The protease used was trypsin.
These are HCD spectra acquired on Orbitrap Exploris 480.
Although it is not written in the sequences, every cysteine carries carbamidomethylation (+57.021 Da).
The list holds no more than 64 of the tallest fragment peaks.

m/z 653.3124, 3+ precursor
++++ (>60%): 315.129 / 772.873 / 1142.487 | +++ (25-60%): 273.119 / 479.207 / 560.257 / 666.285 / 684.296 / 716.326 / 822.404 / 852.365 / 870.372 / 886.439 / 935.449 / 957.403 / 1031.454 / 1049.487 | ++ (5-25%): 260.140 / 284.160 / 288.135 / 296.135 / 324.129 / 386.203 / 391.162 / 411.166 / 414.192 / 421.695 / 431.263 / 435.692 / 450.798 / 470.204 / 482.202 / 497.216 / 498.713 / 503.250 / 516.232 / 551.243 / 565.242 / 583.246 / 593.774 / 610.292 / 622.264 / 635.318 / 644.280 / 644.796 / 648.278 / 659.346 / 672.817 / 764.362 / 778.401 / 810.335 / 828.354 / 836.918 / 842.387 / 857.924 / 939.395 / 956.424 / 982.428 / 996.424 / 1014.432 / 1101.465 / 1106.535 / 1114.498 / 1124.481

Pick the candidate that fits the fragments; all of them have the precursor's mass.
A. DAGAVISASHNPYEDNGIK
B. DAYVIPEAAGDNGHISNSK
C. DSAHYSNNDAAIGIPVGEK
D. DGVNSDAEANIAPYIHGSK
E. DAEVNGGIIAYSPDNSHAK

A - DAGAVISASHNPYEDNGIK.

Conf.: very strong
Assignments:
431.263	y4
935.449	y8
1049.487	y9
593.774	y10^2
672.817	y12^2
716.326	y13^2
772.873	y14^2
822.404	y15^2
857.924	y16^2
886.439	y17^2
315.129	b4
414.192	b5
764.362	y14-17^2
503.250	b11-18^2
386.203	a5
296.135	internal-ASH